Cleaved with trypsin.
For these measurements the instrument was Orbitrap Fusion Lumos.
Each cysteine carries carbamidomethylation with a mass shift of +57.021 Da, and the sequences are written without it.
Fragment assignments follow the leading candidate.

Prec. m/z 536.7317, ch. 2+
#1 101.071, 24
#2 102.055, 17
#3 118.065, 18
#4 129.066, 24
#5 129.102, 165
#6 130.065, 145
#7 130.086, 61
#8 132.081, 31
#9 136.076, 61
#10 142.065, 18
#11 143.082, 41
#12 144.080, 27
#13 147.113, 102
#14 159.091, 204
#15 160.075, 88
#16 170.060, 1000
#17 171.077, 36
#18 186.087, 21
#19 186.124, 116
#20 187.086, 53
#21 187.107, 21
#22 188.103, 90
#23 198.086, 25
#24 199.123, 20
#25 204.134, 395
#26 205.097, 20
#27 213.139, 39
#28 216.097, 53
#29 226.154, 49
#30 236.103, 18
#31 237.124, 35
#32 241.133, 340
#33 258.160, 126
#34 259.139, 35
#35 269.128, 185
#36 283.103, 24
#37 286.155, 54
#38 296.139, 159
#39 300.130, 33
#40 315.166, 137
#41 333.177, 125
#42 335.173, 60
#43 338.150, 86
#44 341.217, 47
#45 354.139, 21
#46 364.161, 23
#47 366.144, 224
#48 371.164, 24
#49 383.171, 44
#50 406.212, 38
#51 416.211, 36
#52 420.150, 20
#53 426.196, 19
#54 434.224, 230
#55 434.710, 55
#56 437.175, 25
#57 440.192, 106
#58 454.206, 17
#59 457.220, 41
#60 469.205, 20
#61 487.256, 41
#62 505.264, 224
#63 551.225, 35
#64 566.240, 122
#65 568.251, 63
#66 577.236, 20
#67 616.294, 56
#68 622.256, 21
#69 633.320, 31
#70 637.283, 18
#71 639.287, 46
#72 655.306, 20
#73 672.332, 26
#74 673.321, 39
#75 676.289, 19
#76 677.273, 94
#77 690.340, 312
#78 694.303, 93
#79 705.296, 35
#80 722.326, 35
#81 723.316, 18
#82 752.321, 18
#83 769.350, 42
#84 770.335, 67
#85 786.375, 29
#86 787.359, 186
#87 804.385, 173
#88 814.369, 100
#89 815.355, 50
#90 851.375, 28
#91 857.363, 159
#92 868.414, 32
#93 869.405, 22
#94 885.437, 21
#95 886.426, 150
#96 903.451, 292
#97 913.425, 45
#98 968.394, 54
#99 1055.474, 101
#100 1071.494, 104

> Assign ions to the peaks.
147.11 y1 +K; 204.13 y2 +G; 335.17 y3 +M; 406.21 y4 +A; 566.24 y5 +C; 694.30 y6 +Q; 857.36 y7 +Y; 216.10 b2 +NT; 129.10 y1-H2O; 130.09 y1-NH3; 186.12 y2-H2O; 187.11 y2-NH3; 677.27 y6-NH3; 198.09 b2-H2O; 188.10 a2; 101.07 immonium Q; 136.08 immonium Y

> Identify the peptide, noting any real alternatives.
NTYQCAMGK (very strong)